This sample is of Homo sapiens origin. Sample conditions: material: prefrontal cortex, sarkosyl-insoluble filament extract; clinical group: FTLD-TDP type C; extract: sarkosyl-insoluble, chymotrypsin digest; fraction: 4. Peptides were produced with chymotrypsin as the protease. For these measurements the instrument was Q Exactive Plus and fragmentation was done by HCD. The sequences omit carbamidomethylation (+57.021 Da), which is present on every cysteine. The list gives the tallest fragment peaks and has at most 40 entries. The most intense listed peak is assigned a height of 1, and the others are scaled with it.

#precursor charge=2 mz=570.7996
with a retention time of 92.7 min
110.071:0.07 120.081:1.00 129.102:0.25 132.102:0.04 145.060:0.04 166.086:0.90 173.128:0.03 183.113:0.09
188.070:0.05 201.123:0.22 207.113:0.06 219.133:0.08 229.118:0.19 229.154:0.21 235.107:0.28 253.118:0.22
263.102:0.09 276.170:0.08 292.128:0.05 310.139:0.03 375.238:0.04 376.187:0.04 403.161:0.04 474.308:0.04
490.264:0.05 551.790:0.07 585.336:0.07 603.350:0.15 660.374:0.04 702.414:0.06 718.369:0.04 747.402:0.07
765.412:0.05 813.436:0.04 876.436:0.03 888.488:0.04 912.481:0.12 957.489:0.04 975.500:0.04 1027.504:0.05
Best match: LDFKVVEGSF, very high
Modifications: none
Molecular formula: C54H81N11O16
Calculated monoisotopic mass: 1139.5863 Da
Share of listed intensity explained: 76%
Bond coverage: 8 of 9
From protein: Rab GDP dissociation inhibitor alpha (GDI1, P31150)
Measured neutral mass: 1139.585 Da
Residues the ladder does not order: K4-V5
Fragment assignments: 120.08 imm(F) | 166.09 y1 | 235.11 y2-H2O | 253.12 y2 | 201.12 a2 | 229.12 b2 | 603.35 b5 | 912.48 y8 | 263.10 DF internal | 276.17 FK internal | 585.34 b5-H2O | 747.40 y7-H2O | 702.41 b6 | 490.26 DFKV internal | 292.13 y3-H2O | 765.41 y7 | 1027.50 y9 | 888.49 b8 | 145.06 GS internal | 376.19 b3 | 474.31 FKVV internal | 375.24 FKV internal | 310.14 y3